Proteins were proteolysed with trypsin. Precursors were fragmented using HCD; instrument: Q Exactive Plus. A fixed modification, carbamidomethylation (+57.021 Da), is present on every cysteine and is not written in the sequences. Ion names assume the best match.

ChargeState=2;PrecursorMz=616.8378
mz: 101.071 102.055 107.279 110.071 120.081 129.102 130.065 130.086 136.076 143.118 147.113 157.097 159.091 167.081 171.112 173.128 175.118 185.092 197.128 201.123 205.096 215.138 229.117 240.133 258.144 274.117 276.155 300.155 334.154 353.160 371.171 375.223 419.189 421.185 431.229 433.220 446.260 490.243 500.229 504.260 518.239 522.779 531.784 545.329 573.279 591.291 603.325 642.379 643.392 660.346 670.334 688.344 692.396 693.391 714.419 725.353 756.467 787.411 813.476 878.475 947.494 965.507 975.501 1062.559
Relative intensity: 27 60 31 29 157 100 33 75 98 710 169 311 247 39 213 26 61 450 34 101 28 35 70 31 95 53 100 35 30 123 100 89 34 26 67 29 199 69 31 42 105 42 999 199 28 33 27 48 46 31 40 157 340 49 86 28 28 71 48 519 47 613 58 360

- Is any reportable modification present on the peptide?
  Nope.

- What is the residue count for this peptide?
  Number of residues: 11.

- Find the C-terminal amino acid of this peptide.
  K, lysine.

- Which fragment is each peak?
  - imm. E, 102.055
- imm. F, 120.081
- y1-H2O, 129.102
- y1-NH3, 130.086
- a2, 143.118
- y1, 147.113
- internal PS-CO, 157.097
- imm. W, 159.091
- internal PS-H2O, 167.081
- b2, 171.112
- internal PS, 185.092
- internal VP, 197.128
- internal VE-CO, 201.123
- internal VE, 229.117
- y2-H2O, 258.144
- internal SW, 274.117
- y2, 276.155
- internal AVE, 300.155
- internal WF, 334.154
- internal PSW-H2O, 353.160
- internal PSW, 371.171
- y3, 375.223
- internal SWF, 421.185
- y7-NH3 2+, 431.229
- internal WFV, 433.220
- y4, 446.260
- internal WFVA, 504.260
- internal PSWF, 518.239
- y9-H2O 2+, 522.779
- y9 2+, 531.784
- y5, 545.329
- a6, 660.346
- b6-H2O, 670.334
- b6, 688.344
- y6, 692.396
- b7, 787.411
- y7, 878.475
- y8-H2O, 947.494
- y8, 965.507
- y9, 1062.559

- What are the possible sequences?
  AVPSWFVAVEK (0.99)

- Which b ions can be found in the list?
  b2, b6 and b7.

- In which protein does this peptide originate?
  isoleucine--tRNA ligase (AXG93_1660s1380, A0A176VR60), residues 537 to 547; number of other genes with the same peptide: 1.

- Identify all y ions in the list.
  y1, y2, y3, y4, y5, y6, y7, y8 and y9.